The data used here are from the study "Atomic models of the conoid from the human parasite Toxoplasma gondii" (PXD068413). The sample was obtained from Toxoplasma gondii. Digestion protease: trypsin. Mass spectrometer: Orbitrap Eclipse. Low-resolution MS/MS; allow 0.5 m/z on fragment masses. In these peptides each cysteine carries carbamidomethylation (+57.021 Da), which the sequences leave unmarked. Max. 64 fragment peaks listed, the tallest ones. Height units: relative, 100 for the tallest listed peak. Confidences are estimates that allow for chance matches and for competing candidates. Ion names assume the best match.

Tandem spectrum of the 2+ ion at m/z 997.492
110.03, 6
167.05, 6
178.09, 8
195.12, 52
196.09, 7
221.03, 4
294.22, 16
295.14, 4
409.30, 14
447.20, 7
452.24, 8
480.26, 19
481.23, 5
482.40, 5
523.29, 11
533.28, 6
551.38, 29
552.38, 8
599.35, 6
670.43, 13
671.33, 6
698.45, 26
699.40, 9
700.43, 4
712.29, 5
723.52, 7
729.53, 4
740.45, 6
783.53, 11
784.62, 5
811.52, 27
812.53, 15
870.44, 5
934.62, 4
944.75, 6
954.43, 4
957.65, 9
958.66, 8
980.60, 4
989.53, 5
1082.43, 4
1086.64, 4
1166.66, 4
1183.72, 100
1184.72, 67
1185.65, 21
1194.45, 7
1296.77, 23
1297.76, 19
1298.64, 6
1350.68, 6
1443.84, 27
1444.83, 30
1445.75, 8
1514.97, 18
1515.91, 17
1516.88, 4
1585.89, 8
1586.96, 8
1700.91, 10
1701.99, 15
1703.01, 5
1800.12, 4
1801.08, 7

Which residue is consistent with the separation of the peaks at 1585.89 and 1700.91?
The peaks are 115.02 apart, matching aspartate (D) with residue mass 115.03.

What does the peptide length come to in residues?
Residues: 18.

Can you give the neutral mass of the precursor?
Evaluating 2 × (m/z − 1.00728) gives 1992.969 Da.

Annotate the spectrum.
447.20 (y4), 723.52 (y6 +YL), 870.44 (y7 +F), 957.65 (y8 +S), 1086.64 (y9 +E), 1183.72 (y10 +P), 1296.77 (y11 +L), 1443.84 (y12 +F), 1514.97 (y13 +A), 1585.89 (y14 +A), 1700.91 (y15 +D), 1800.12 (y16 +V), 195.12 (b2 +GH), 294.22 (b3 +V), 409.30 (b4 +D), 480.26 (b5 +A), 551.38 (b6 +A), 698.45 (b7 +F), 811.52 (b8 +L), 1166.66 (y10-NH3), 533.28 (b6-H2O), 167.05 (a2), 452.24 (a5), 523.29 (a6), 670.43 (a7), 783.53 (a8), 110.03 (Imm-H), 481.23 (b5+i), 552.38 (b6+i), 699.40 (b7+i), 812.53 (b8+i), 1184.72 (y10+i), 1297.76 (y11+i), 1444.83 (y12+i), 1515.91 (y13+i), 1586.96 (y14+i)

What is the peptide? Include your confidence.
GHVDAAFLPESFYLSQGR
Conf.: 99%
Alternative assignments: none

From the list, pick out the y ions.
y4, y6, y7, y8, y9, y10, y11, y12, y13, y14, y15 and y16.

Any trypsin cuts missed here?
It has none.

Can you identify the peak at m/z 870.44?
The ion y7 accounts for m/z 870.44: the last 7 residues (FYLSQGR), charge 1+.